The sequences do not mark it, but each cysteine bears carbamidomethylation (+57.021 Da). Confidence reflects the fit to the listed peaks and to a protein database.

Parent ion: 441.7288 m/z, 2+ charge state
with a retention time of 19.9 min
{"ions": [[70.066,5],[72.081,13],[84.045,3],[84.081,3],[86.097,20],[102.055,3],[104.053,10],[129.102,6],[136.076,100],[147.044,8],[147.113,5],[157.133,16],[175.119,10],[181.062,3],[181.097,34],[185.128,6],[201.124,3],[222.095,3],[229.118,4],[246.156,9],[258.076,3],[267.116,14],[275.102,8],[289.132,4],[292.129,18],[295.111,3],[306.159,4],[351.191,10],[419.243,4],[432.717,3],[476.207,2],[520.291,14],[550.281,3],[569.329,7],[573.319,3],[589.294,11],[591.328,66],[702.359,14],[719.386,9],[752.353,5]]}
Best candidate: YQATIMR (50%); or YQATLMR (50%)
Peak labels under the best match:
175.119	y1+
306.159	y2+
419.243	y3+
520.291	y4+
591.328	y5+
719.386	y6+
292.129	b2+
289.132	y2-NH3+
573.319	y5-H2O+
702.359	y6-NH3+
351.191	y6-H2O++
275.102	b2-NH3+
84.045	imm Q-NH3
86.097	imm L/I
104.053	imm M
136.076	imm Y

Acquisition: Conditions of this sample: material: salivary glands (mature females); extract: soluble protein, trypsin digest. Protease for the digest: trypsin. MS instrument: Q Exactive Plus.